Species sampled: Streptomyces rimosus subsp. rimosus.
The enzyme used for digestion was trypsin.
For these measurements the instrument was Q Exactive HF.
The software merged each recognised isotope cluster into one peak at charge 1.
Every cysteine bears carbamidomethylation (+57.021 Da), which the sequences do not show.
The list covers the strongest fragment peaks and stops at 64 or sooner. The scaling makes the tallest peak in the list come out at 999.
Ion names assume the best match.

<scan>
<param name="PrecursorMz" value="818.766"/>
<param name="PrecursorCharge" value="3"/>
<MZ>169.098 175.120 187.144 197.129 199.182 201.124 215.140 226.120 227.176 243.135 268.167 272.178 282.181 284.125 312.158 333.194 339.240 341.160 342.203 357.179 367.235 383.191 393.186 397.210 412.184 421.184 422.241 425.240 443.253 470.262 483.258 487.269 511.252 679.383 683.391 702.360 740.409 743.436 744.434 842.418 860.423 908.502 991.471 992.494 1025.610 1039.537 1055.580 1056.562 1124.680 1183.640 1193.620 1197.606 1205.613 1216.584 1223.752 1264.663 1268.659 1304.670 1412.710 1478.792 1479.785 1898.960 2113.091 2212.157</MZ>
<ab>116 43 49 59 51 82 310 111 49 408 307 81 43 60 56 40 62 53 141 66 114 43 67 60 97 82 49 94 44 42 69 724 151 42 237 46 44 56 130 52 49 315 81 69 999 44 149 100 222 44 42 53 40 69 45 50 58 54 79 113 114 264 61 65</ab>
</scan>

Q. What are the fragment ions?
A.
333.194: y2
487.269: y4
683.391: y6
908.502: y8
1039.537: y9
1197.606: y11
1268.659: y12
1478.792: y14
1898.960: y18
2113.091: y20
2212.157: y21
243.135: b2
342.203: b3
443.253: b4
425.240: b4-H2O
215.140: a2
282.181: int. LPA
284.125: int. PAD
341.160: int. PGW
397.210: int. LPAD
421.184: int. PADH
422.241: int. PQPV
1479.785: y14 isotope

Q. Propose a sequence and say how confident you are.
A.
* LEVTLPADHPLASAMPQPVPGWK: very strong

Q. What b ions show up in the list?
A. b2, b3 and b4.

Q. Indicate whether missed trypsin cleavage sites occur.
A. There are none.

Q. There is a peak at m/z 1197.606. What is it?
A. m/z 1197.606 is y11: the last 11 residues (SAMPQPVPGWK), charge 1+.